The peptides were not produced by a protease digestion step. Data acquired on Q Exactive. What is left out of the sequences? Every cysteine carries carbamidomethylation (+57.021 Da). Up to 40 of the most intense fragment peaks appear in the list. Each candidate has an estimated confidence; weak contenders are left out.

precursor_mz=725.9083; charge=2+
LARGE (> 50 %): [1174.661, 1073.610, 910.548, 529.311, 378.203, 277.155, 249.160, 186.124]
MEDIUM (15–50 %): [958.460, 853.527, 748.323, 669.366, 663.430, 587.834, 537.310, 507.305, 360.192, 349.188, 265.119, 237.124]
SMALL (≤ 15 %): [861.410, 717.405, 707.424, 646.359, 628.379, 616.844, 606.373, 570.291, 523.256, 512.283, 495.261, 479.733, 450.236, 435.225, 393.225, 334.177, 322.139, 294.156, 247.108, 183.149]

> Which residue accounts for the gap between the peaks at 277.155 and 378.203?
The residue mass of threonine (T) is 101.048, which matches the gap of 101.048.

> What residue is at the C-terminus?
Threonine, T.

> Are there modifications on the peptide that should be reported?
No.

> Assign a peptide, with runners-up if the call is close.
LYTYGKPVPGRVT, very strong, 99%

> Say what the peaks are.
910.548 [y9+], 529.311 [y5+], 249.160 [a2+], 1174.661 [y11+], 277.155 [b2+], 186.124 [internal GK], 378.203 [b3+], 1073.610 [y10+], 360.192 [b3-H2O+], 265.119 [internal YT], 237.124 [internal YT-CO], 853.527 [y8+], 349.188 [internal YGK], 587.834 [y11++], 669.366 [y12++], 507.305 [internal PVPGR], 537.310 [y10++], 512.283 [y5-NH3+], 616.844 [b11++], 606.373 [internal PVPGRV], 628.379 [y6+], 247.108 [internal YT-H2O], 707.424 [y7-H2O+], 322.139 [internal TYG], 450.236 [internal TYGK], 523.256 [b4-H2O+]

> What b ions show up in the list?
b2, b3 and b11.

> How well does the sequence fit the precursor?
Referenced to the computed m/z of 725.9063, the error is +2.8 ppm.